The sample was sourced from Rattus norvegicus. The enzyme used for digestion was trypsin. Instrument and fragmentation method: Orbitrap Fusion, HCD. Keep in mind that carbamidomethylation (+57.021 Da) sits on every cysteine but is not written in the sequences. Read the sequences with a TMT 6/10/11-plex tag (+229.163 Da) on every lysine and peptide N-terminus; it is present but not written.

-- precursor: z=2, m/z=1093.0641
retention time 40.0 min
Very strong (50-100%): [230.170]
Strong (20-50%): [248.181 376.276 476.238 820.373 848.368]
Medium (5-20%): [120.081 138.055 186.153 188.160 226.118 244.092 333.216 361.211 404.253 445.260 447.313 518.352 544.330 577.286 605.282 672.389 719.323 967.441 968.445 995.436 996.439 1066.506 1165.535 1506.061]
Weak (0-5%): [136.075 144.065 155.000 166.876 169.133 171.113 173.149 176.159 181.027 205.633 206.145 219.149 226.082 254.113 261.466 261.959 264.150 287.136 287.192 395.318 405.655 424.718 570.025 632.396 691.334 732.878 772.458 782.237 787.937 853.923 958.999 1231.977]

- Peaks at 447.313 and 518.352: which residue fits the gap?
  The gap equals 71.039 and corresponds to alanine (A), which has a residue mass of 71.037.

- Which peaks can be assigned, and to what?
  imm F: 120.081
intact tag: 230.170
int. TNA: 287.136
a1: 333.216
b1: 361.211
y1: 376.276
y2: 447.313
b2: 476.238
y3: 518.352
a3: 577.286
b3: 605.282
y4: 632.396
a4: 691.334
b4: 719.323
a5: 820.373
b5: 848.368
a6: 967.441
a6 iso1: 968.445
b6: 995.436
b6 iso1: 996.439
b8: 1165.535

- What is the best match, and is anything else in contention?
  MDENEFVAVTSTNAAK (0.99)